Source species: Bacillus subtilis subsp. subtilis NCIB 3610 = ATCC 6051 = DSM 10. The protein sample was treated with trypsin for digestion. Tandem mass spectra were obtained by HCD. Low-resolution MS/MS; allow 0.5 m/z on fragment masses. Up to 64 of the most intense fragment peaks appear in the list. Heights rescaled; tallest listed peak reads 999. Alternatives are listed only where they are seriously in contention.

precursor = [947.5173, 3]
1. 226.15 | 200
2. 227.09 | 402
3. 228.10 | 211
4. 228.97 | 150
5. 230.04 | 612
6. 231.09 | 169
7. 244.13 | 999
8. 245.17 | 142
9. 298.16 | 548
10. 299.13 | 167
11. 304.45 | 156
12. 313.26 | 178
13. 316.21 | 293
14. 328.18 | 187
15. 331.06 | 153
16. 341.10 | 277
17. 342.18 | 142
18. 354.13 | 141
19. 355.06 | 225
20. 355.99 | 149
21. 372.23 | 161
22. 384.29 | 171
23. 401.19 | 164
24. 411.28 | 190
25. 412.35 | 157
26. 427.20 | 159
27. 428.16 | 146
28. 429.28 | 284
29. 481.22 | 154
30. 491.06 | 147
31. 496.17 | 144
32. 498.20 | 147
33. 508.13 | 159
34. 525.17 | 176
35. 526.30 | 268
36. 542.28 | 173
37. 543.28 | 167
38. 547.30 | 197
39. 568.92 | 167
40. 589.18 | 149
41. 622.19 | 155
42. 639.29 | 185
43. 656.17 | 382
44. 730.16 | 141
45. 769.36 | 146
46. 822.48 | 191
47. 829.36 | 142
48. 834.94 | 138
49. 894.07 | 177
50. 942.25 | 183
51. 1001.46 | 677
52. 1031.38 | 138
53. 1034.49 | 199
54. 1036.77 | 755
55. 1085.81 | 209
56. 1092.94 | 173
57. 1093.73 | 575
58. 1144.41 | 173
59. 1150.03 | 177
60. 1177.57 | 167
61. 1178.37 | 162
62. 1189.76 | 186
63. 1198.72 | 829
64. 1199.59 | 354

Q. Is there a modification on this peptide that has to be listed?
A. No, nothing to report.

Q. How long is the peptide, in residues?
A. Peptide length = 26 residues.

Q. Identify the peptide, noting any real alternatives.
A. TTLLNLLATIDKPTQGEMMINGIQPK
How sure: 99%

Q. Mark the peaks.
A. 226.15 is y2-H2O | 227.09 is y2-NH3 | 244.13 is y2 | 298.16 is b3-H2O | 316.21 is b3 | 354.13 is y3-H2O | 372.23 is y3 | 411.28 is b4-H2O | 429.28 is b4 | 526.30 is b5-NH3 | 542.28 is y5 | 639.29 is b6-NH3 or y6-NH3 | 656.17 is y6 or b6 | 769.36 is y7 or b7 | 822.48 is b8-H2O | 894.07 is y16++ | 1001.46 is y18++ | 1031.38 is y9 | 1036.77 is y19++ or b19++ | 1092.94 is y20++ or b20++ | 1150.03 is b21++ or y21++

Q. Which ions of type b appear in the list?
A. b3 and b4.